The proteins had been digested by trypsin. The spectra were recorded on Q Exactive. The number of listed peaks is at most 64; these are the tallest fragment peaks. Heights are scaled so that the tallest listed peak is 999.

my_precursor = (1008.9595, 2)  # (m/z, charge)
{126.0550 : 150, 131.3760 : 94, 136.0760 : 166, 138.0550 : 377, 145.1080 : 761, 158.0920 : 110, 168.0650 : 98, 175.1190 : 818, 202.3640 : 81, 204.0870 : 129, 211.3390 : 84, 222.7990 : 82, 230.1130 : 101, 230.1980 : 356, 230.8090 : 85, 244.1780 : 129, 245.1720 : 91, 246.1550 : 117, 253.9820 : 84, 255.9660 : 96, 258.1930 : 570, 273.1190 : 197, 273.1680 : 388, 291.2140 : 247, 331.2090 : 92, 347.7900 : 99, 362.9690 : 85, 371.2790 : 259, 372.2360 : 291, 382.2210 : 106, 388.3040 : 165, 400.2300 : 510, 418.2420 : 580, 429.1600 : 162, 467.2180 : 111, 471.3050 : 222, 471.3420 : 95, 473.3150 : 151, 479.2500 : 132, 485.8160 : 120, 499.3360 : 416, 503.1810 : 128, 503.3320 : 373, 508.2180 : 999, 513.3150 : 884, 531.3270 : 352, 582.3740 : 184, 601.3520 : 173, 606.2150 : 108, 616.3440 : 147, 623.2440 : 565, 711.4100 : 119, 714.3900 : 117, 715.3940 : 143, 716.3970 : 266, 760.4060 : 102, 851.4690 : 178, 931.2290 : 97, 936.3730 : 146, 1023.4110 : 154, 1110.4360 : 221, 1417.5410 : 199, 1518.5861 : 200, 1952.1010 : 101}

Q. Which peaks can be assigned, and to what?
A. 175.1190 (y1); 508.2180 (y4); 623.2440 (y5); 936.3730 (y8); 1023.4110 (y9); 1110.4360 (y10); 1417.5410 (y12); 1518.5861 (y13); 258.1930 (b1); 371.2790 (b2); 499.3360 (b3); 760.4060 (b5); 158.0920 (y1-NH3); 273.1190 (y2-NH3); 606.2150 (y5-NH3); 582.3740 (b4-H2O); 230.1980 (a1); 471.3420 (a3); 429.1600 (PTDD internal); 145.1080 (tag ion)

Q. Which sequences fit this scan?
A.
1) (itraq4)-LLQTC(cam)FSSPTDDSMDR: 99%

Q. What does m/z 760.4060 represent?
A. That's b5 at m/z 760.4060, in other words the first 5 residues (LLQTC), charge 1+.

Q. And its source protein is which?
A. Hsp70-binding protein 1 (Hspbp1, Q99P31), residues 342 to 357.